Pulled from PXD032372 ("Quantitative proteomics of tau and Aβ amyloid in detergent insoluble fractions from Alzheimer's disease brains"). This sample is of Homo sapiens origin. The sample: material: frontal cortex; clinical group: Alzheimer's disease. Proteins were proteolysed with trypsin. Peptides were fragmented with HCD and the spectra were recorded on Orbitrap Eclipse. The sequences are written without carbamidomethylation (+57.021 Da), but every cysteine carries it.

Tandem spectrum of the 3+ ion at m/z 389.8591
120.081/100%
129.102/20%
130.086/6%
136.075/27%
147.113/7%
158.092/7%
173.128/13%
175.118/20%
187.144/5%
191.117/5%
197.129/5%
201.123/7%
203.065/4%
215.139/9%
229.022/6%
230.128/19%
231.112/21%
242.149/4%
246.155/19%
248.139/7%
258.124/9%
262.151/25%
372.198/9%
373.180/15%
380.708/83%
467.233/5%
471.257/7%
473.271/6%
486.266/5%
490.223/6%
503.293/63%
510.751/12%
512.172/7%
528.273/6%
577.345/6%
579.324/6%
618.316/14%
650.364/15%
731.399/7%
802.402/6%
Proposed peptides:
1) FSDSLKEDAR, 99%
Modifications: none
Monoisotopic mass: 1166.5568 Da
Precursor error: -1.1 ppm
Measured neutral mass: 1166.555 Da
Residues the ladder does not order: D3-S4, E7-D8
Labelled peaks: 175.118 is y1; 246.155 is y2; 490.223 is y4; 618.316 is y5; 731.399 is y6; 467.233 is y8++; 510.751 is y9++; 158.092 is y1-NH3; 120.081 is Imm-F